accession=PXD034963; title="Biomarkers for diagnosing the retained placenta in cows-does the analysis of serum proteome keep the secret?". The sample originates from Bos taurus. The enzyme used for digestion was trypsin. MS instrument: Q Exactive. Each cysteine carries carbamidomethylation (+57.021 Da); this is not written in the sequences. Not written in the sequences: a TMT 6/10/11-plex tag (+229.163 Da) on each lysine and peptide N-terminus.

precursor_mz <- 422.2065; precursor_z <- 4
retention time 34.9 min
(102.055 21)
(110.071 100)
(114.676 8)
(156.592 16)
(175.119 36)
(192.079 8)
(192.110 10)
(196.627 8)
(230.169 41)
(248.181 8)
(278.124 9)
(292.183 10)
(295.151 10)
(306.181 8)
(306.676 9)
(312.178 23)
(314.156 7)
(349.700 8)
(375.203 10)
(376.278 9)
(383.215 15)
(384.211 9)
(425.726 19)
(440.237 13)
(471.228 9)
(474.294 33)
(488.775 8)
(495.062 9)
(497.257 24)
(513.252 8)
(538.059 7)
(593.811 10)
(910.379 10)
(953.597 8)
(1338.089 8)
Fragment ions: y1 +R 175.119, y2 +H 312.178, y2 2+ 156.592, y3 +A 383.215, y3 2+ 192.110, y4 +G 440.237, y5 +G 497.257, b2 +ML 474.294, b3 2+ +H 306.181, b4 2+ +S 349.700, y2-NH3 295.151, b6-H2O 2+ 471.228, E immonium 102.055, H immonium 110.071, tag ion 230.169
Interpretation: MLHSCTTEGGAHR
ID confidence: 99%
Formula: C65[13C]4H113N22[15N]O22S2 | Calculated mass: 1684.7976 Da | Error: -0.4 ppm | Share of listed intensity explained: 67% | Backbone bonds with an ion: 8 of 12 | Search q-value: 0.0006 | Source protein: Serine protease HGFAC (HGFAC, E1BCW0) | Order not fixed by the main ion series: M1-L2, C5-E8